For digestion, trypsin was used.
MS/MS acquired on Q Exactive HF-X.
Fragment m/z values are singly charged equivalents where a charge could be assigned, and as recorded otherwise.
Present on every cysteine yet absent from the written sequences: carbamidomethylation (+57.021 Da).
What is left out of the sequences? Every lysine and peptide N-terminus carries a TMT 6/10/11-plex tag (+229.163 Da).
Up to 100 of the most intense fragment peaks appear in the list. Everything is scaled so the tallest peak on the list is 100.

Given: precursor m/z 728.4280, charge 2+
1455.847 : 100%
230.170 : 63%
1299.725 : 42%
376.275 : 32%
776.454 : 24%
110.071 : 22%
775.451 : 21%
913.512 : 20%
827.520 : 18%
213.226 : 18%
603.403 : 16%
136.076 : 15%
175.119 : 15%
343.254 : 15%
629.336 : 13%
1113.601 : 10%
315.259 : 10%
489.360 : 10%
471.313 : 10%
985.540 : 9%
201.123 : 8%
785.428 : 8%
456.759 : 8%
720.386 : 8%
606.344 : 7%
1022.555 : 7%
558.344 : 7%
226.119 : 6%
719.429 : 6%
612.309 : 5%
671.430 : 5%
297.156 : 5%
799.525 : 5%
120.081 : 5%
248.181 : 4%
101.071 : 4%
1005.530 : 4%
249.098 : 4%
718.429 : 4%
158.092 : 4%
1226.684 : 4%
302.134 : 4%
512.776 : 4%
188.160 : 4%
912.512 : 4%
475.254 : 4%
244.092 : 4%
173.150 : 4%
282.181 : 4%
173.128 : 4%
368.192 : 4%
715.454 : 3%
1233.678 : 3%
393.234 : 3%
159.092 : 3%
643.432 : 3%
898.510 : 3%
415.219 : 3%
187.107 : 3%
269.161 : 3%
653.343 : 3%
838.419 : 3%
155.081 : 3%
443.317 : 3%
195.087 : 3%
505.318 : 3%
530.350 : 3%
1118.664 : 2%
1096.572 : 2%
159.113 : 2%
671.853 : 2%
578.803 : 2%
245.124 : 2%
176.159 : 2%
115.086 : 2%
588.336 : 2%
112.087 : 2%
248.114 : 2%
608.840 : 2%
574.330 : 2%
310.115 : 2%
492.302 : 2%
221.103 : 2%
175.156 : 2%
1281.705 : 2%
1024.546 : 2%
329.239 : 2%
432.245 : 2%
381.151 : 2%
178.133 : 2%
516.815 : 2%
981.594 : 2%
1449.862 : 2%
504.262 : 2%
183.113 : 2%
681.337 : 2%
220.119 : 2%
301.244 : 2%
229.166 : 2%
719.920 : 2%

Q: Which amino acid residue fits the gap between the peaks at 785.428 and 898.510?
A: The residue mass of leucine or isoleucine (L/I) is 113.084, which matches the gap of 113.082.

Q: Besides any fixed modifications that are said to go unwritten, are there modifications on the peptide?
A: Modifications to report: none.

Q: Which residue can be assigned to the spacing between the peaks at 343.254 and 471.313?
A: For a gap of 128.059, the match is glutamine (Q), with residue mass 128.059.

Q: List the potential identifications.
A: LQSLGVPGAAASR
Probability: 99%

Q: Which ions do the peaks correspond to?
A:
- y_1, 175.119
- y_7, 629.336
- y_9, 785.428
- y_10, 898.510
- y_11, 985.540
- y_12, 1113.601
- b_1, 343.254
- b_2, 471.313
- b_3, 558.344
- b_4, 671.430
- b_6, 827.520
- b_8, 981.594
- y_1-NH3, 158.092
- y_2-NH3, 245.124
- y_7-NH3, 612.309
- y_12-NH3, 1096.572
- a_1, 315.259
- a_2, 443.317
- a_3, 530.350
- a_4, 643.432
- a_6, 799.525
- precursor-H2O^2+, 719.429
- precursor-NH3^2+, 719.920
- precursor, 1455.847
- PGA internal, 226.119
- PGAA internal, 297.156
- PGAAA internal, 368.192
- Imm-Q, 101.071
- Imm-R-NH3, 112.087
- tag ion, 230.170

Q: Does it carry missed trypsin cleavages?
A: Count: 0.

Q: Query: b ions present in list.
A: b1, b2, b3, b4, b6 and b8.

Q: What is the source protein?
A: Magnesium-dependent phosphatase 1 (MDP1, Q86V88), residues 58 to 70.

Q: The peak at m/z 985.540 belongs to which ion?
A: m/z 985.540 corresponds to y_11, i.e. the last 11 residues (SLGVPGAAASR), charge 1+.